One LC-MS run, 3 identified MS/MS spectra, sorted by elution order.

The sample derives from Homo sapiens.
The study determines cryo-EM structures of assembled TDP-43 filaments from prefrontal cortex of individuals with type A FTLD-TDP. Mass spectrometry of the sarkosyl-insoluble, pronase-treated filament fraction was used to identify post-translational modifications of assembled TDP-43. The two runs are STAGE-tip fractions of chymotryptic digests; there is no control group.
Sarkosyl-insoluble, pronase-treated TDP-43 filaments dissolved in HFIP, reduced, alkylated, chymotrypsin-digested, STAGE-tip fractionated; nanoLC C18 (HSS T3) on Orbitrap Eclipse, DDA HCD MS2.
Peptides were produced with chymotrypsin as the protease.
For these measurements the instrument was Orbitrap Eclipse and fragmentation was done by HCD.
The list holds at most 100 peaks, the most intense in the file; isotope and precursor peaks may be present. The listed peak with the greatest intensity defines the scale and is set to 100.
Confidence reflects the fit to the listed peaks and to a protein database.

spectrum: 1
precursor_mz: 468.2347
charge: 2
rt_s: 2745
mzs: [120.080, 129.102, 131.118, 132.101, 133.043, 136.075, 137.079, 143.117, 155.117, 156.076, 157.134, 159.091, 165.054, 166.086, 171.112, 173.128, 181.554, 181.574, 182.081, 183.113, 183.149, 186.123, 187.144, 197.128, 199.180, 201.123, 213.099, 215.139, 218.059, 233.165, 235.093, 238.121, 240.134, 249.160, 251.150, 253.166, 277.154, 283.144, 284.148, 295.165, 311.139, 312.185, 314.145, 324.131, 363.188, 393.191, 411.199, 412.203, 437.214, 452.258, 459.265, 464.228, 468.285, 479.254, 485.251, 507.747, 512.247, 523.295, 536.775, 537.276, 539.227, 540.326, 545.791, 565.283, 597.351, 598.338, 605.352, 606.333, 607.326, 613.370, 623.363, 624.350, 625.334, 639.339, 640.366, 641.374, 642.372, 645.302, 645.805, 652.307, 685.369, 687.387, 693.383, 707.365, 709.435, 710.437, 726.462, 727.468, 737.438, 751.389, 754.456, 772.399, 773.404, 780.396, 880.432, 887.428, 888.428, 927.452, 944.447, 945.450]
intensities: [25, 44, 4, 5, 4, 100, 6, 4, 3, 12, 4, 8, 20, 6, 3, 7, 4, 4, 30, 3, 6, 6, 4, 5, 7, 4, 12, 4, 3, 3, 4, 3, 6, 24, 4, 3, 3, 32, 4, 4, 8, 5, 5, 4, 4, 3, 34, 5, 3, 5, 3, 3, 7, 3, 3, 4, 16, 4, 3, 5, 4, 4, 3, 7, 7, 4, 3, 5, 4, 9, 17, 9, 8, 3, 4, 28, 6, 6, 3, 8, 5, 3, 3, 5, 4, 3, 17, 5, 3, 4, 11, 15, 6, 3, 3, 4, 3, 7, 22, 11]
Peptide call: YFITPTGH 99%
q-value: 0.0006
Termini: one end was not made by the enzyme
Order not shown by the fragments: none
Fragment annotation:
- immonium Y, 136.075
- y4, 411.199
- a2, 283.144
- immonium F, 120.080
- y5, 512.247
- y7, 772.399
- y1, 156.076
- y2, 213.099
- y6, 625.334
- b2, 311.139
- immonium Y M+1, 137.079
- y7 M+1, 773.404
- y3, 314.145
- y4 M+1, 412.203
- y6-H2O, 607.326
- a2 M+1, 284.148
- b7, 780.396
- y4-H2O, 393.191

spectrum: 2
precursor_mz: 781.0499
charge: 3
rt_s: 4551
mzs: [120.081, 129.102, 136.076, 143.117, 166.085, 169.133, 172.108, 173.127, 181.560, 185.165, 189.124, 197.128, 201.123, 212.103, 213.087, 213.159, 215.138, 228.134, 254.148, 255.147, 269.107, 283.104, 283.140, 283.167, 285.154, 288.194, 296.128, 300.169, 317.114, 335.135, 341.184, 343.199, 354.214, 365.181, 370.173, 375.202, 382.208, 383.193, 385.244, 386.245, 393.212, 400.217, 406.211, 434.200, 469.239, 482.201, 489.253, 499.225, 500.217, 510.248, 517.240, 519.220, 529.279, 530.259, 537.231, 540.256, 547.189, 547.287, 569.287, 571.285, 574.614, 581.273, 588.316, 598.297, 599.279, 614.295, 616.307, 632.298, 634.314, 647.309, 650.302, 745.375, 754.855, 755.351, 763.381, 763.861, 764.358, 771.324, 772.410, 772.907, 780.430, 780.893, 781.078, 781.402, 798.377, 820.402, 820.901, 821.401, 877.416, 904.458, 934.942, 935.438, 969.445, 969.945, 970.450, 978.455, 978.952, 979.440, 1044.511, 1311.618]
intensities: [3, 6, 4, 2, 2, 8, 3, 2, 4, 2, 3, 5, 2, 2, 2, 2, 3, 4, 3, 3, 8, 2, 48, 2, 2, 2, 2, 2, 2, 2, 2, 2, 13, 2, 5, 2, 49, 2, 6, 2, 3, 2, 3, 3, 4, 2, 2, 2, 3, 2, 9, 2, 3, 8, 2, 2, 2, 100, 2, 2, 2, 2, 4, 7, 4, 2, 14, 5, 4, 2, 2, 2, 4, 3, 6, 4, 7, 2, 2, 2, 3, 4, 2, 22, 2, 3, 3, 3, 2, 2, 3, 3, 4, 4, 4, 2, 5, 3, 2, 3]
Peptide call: MHIQC(cam)TKPDTVGSALNDSPVGL selected as M+1 90%
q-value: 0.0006
Order not shown by the fragments: M1-H2, I3-Q4, C5-T6, K7-V11, G12-A14, G21-L22
Fragment annotation:
- b2, 269.107
- b14(2+) M+1, 764.358
- y4, 385.244
- b18(2+) M+1, 978.952
- b14(2+), 763.861
- b18-H2O(2+), 969.445
- b18-H2O(2+) M+1, 969.945
- b18-H2O(2+) M+2, 970.450
- b14-H2O(2+), 754.855
- b15(2+) M+1, 820.901
- b14-H2O(2+) M+1, 755.351
- b15(2+), 820.402
- b17(2+), 934.942
- b11, 1311.618
- b17(2+) M+1, 935.438
- y2, 189.124
- b15(2+) M+2, 821.401
- b8-NH3, 979.440
- b4, 510.248
- b16(2+), 877.416
- b18(2+), 978.455
- b6, 771.324
- y4 M+1, 386.245
- y6-H2O, 569.287
- b11-H2O(2+), 647.309
- y3, 288.194

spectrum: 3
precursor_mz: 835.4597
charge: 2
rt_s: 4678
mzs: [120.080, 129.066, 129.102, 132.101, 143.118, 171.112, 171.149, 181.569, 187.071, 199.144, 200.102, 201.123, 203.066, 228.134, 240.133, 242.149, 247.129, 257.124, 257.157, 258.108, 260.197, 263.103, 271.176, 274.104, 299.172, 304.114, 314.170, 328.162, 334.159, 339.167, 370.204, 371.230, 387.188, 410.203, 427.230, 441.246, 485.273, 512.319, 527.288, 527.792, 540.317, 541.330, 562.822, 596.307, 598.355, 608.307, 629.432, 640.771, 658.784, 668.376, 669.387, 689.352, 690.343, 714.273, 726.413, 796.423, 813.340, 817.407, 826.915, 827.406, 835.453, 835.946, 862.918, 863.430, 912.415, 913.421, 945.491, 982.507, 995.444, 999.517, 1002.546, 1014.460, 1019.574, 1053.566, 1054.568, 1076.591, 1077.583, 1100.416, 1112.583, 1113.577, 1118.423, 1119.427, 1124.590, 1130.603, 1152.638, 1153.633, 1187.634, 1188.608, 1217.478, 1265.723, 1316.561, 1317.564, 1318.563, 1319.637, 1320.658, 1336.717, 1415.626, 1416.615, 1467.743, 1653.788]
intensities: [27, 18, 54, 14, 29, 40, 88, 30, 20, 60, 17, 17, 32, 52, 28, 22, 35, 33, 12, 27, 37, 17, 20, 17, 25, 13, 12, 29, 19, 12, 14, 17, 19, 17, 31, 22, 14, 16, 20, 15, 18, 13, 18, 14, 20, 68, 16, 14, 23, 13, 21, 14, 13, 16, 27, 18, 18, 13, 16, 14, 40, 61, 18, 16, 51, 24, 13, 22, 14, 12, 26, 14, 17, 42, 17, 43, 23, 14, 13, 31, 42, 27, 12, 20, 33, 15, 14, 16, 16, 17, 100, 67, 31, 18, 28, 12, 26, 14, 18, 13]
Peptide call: VAGAQIQGAKEVLASDL 99%
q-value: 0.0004
Termini: one end was not made by the enzyme
Order not shown by the fragments: V1-A2, G8-A9, K10-E11
Fragment annotation:
- b3, 228.134
- b11, 1053.566
- b2, 171.112
- precursor(2+), 835.453
- y2, 247.129
- internal-GAQ, 257.124
- b12, 1152.638
- b5, 427.230
- y11-NH3, 1113.577
- internal-AGAQ, 328.162
- a2, 143.118
- y10, 1002.546
- b4, 299.172
- internal-AQIQ, 441.246
- b11(2+), 527.288
- y11, 1130.603
- a4, 271.176
- y3, 334.159
- y4-H2O, 387.188
- b6, 540.317
- b9, 796.423
- internal-ASD, 274.104
- b13, 1265.723
- b5-NH3, 410.203
- internal-VLAS, 371.230
- b11 M+1, 1054.568
- internal-AGA, 200.102
- a6, 512.319
- b11(2+) M+1, 527.792
- b12 M+1, 1153.633
- y1, 132.101
- y11-H2O, 1112.583
- b7, 668.376